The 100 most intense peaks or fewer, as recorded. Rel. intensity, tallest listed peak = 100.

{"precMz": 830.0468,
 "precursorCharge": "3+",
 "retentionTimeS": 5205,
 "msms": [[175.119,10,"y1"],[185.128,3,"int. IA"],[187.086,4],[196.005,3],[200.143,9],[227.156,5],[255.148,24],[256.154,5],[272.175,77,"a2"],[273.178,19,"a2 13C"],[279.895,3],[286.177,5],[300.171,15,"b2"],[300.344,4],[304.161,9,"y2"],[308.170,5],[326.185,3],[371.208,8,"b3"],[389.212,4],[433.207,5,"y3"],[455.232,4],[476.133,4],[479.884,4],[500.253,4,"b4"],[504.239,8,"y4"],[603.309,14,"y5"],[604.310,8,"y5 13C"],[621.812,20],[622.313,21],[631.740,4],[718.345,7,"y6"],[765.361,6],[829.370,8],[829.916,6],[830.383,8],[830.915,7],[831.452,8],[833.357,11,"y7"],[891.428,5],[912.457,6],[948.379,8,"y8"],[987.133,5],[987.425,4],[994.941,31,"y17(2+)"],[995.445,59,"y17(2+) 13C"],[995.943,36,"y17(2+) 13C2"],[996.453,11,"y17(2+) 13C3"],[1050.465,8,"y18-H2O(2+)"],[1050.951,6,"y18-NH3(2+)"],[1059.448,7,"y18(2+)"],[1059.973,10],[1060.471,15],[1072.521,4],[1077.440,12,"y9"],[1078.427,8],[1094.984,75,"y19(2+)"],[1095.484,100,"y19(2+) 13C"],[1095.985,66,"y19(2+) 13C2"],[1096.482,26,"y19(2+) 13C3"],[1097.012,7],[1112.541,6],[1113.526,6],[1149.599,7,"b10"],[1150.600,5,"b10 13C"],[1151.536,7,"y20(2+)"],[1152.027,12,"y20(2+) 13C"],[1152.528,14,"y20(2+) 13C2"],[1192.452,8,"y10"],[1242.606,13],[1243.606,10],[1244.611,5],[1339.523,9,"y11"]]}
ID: WIAEPAREPVFDEDDDVAEER (0.99)
Modified residues: none; Formula: C108H158N28O40; Calculated mass: 2487.1190 Da; Explained intensity: 72%; Bonds covered: 15 of 20; Source protein: Retinal-specific phospholipid-transporting ATPase ABCA4 (Abca4, O35600); Location: 1904-1924; Species: Mus musculus

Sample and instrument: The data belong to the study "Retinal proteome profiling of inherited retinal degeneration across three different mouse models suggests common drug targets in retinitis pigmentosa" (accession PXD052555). Derived from Mus musculus. Conditions of this sample: material: retina; genotype: wild type; health: healthy; time: postnatal day 38; setting: dark rearing to postnatal day 28, then cyclic light rearing for 9 days; sex: female. Proteins were digested with trypsin. MS instrument: Q Exactive | fragmentation: HCD.